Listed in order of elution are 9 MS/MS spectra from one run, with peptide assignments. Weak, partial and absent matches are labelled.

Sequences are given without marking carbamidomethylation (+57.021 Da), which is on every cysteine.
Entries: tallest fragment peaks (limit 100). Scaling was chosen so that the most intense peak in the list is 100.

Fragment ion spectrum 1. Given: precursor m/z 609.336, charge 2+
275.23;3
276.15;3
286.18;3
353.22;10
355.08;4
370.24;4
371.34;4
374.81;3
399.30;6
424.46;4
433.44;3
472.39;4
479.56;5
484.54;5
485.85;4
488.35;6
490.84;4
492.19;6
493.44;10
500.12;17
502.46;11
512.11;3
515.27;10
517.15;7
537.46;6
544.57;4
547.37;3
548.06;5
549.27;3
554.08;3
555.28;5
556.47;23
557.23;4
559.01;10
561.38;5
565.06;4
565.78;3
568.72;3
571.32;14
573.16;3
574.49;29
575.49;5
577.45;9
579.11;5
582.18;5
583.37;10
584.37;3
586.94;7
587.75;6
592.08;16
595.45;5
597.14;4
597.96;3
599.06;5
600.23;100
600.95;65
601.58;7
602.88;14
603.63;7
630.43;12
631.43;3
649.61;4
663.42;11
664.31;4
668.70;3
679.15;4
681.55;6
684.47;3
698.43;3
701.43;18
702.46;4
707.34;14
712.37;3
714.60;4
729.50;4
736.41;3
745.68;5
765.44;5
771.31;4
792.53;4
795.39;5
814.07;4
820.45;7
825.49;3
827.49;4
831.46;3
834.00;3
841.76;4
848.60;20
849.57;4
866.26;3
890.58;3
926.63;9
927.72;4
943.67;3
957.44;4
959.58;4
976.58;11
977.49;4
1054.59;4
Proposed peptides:
* QLQFAQNIQK | 0.85
Calculated monoisotopic mass: 1216.6564 Da
Peak assignments: 600.23 [prec-H2O++], 848.60 [y7], 701.43 [y6], 500.12 [b4-NH3], 571.32 [b5-NH3], 630.43 [y5], 976.58 [y8], 502.46 [y4], 353.22 [b3-NH3], 926.63 [b8-NH3], 1054.59 [b9-NH3], 927.72 [b8-NH3 iso1], 702.46 [y6 iso1], 849.57 [y7 iso1], 977.49 [y8 iso1], 631.43 [y5 iso1], 943.67 [b8], 698.43 [b6-H2O], 275.23 [y2]

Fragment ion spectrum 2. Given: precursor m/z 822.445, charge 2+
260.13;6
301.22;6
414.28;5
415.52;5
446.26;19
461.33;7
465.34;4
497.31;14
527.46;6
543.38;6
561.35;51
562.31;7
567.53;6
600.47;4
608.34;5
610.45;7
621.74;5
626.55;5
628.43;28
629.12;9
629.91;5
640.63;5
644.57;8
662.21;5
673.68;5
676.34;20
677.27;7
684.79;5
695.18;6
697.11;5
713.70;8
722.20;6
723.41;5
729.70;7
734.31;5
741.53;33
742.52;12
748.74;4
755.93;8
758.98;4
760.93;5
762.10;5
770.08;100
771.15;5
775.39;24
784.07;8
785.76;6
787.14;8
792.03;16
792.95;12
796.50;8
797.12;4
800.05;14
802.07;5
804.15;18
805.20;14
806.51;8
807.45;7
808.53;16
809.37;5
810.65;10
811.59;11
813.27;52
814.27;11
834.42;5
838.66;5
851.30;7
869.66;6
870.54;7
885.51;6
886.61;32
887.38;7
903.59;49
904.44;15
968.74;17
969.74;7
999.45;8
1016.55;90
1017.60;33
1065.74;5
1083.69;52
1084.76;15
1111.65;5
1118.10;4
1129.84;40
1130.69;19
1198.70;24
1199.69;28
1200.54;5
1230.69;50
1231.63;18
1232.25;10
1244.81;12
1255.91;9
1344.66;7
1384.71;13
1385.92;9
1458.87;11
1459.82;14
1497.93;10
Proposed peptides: unidentified

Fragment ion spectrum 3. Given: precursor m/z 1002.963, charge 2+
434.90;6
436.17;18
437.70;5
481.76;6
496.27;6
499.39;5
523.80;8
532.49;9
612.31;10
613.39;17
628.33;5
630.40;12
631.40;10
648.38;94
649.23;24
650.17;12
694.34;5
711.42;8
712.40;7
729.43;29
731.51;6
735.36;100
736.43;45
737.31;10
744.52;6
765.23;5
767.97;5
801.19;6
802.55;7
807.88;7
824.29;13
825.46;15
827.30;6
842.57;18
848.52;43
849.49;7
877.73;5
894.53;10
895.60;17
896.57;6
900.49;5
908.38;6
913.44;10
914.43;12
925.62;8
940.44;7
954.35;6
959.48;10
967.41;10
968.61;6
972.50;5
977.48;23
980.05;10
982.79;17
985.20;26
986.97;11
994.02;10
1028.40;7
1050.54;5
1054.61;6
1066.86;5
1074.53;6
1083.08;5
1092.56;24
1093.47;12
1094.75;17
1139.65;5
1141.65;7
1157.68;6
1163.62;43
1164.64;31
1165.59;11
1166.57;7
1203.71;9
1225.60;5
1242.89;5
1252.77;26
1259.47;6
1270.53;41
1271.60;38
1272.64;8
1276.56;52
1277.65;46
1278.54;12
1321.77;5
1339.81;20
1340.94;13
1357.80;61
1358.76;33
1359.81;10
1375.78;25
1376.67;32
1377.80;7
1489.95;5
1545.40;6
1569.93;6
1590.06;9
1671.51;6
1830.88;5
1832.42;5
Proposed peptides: no reliable match

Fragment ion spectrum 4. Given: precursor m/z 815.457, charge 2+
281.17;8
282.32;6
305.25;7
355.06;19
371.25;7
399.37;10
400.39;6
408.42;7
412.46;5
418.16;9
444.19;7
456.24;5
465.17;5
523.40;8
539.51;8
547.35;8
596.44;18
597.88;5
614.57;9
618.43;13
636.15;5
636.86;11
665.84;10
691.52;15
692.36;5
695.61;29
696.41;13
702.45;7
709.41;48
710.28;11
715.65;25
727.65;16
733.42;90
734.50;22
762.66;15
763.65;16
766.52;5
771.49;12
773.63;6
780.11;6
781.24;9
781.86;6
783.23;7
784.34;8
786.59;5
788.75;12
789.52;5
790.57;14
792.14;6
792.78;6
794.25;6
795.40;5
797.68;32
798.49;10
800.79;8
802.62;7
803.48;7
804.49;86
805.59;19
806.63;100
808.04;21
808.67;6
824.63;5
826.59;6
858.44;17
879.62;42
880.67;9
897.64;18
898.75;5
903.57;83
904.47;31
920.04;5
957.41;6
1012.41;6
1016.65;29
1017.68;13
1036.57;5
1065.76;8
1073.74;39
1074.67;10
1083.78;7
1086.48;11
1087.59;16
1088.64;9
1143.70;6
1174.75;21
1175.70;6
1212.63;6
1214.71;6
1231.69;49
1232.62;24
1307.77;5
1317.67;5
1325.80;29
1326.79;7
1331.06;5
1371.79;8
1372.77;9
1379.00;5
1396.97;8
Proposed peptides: no confident match

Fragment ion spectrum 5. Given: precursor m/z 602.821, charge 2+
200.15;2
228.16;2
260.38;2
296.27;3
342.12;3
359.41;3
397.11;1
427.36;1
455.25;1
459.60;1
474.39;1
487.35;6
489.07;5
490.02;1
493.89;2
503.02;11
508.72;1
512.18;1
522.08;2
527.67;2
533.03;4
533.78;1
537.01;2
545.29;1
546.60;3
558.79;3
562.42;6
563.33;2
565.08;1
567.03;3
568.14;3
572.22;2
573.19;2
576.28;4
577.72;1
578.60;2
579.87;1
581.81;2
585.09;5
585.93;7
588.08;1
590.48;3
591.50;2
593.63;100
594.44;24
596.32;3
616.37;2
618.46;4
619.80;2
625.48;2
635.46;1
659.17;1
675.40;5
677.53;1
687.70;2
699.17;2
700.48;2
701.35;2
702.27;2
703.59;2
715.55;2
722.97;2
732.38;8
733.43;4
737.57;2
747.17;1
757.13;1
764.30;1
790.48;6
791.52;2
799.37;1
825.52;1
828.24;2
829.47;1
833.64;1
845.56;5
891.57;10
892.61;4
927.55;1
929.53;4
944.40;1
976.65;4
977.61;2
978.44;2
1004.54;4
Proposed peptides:
* ISITDLCNLR | 0.90
Calculated monoisotopic mass: 1203.6282 Da
Source protein: GTP 3',8-cyclase (moaA, A0AAC9QUP3)
Peak assignments: 593.63 [prec-H2O++], 503.02 [y8++], 891.57 [y7], 790.48 [y6], 562.42 [y4], 675.40 [y5], 1004.54 [y8], 892.61 [y7 iso1], 296.27 [b3-H2O], 563.33 [y4 iso1], 791.52 [y6 iso1]

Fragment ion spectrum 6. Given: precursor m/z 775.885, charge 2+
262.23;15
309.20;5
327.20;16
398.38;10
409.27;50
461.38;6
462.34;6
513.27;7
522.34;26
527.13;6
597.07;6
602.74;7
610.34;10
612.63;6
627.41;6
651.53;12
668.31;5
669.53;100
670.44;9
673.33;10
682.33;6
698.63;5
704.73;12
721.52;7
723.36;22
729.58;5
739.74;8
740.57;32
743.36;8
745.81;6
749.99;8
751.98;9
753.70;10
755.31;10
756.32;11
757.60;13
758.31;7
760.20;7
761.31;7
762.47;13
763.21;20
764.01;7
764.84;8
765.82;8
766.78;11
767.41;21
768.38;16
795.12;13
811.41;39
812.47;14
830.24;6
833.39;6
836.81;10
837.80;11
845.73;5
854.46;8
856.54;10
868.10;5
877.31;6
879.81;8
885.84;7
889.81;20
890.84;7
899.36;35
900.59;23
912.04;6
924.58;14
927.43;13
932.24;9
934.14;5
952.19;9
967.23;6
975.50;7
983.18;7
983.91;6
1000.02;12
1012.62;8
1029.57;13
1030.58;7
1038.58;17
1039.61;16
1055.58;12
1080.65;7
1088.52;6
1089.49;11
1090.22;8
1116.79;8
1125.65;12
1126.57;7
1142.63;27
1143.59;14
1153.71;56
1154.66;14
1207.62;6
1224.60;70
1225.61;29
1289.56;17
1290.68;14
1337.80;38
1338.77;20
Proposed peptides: no confident match

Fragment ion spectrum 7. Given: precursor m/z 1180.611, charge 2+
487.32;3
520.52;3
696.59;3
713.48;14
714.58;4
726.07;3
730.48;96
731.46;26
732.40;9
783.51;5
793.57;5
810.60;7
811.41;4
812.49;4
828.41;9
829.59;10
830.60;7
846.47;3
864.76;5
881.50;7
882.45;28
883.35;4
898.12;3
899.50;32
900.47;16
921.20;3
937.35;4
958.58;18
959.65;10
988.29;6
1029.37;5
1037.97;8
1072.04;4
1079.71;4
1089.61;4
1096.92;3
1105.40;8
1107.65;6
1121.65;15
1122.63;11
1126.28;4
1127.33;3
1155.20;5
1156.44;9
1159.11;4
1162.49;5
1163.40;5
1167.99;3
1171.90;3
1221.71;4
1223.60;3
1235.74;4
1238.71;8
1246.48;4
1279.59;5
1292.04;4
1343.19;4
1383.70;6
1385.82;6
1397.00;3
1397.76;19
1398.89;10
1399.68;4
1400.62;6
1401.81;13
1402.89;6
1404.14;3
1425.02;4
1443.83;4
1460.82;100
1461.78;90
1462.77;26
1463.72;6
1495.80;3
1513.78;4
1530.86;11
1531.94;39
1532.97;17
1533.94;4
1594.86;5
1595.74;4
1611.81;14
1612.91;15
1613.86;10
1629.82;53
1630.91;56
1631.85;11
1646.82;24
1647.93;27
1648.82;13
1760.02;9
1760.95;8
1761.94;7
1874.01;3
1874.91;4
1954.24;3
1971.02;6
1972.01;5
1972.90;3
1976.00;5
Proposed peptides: unknown

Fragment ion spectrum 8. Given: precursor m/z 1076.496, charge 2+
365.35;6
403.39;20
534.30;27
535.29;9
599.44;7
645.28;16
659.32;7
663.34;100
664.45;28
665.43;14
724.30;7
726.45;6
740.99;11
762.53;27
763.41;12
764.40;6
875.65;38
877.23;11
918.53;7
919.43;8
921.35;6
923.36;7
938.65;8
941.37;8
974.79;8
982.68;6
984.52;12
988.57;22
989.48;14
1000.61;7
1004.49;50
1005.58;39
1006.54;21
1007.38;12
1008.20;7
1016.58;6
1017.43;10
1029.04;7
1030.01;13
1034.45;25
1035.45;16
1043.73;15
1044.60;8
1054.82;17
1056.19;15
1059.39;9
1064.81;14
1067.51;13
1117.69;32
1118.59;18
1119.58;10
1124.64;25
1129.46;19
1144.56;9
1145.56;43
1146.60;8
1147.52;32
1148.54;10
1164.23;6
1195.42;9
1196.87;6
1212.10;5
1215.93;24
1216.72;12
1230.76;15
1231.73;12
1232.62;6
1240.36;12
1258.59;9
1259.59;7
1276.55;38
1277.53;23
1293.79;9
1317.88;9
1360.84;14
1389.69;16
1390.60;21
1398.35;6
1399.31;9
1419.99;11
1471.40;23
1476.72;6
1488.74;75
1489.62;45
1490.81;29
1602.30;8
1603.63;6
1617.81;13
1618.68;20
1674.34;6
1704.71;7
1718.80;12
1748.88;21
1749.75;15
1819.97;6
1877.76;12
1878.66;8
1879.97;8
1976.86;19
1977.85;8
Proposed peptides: no confident match

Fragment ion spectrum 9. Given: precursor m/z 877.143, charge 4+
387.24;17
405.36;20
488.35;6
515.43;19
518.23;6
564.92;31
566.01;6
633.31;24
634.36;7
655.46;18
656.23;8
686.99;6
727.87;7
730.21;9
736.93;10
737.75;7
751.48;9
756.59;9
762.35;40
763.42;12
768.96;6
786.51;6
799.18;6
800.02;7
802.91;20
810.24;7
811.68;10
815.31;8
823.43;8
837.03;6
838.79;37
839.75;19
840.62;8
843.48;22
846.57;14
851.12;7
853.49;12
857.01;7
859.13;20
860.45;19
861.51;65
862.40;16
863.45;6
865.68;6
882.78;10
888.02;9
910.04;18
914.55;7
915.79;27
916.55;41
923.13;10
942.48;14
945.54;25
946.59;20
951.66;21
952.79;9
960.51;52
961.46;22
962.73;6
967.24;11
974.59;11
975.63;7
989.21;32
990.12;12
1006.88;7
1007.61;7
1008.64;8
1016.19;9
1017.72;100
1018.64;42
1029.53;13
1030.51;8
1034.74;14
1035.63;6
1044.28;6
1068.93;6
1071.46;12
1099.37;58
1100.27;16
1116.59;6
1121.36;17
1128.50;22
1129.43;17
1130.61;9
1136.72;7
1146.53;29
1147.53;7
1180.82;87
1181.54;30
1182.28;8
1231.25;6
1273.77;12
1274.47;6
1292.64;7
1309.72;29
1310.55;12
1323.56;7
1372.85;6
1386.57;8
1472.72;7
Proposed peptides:
* MVDADSELVSVYYGSDVAEDDAEALVEDLEEK | 0.90
Calculated monoisotopic mass: 3504.5502 Da
Peak assignments: 1017.72 [y19++], 1180.82 [y21++], 861.51 [y7], 1099.37 [y20++], 960.51 [b9], 762.35 [y6], 838.79 [y15++], 989.21 [y18++], 1146.53 [b11], 1309.72 [b12], 945.54 [y17++], 633.31 [y5], 961.46 [b9 iso1], 843.48 [y7-H2O or b8-H2O], 951.66 [b18++], 802.91 [y14++], 405.36 [y3], 387.24 [y3-H2O], 862.40 [y7 iso1], 942.48 [b9-H2O or b18-H2O++], 1029.53 [b10-H2O], 1310.55 [b12 iso1], 763.42 [y6 iso1], 1273.77 [y23++], 974.59 [y8], 888.02 [y16++], 1016.19 [b19++], 1030.51 [b10-H2O iso1], 634.36 [y5 iso1], 1472.72 [b13], 1147.53 [b11 iso1], 975.63 [y8 iso1], 1231.25 [b23++], 1372.85 [b26++], 518.23 [y4]

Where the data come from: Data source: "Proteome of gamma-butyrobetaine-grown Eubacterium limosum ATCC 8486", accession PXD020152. Sampled organism(s): Eubacterium limosum. Experimental condition: strain: ATCC 8486; genome: CP019962.1; material: cells; treatment: gamma-butyrobetaine as growth substrate; dose: 50 mM; medium: defined anaerobic low salt medium. Proteins were cut into peptides with trypsin. Spectra were acquired on Orbitrap Fusion. Fragments were measured at unit resolution, so match them within 0.5 m/z.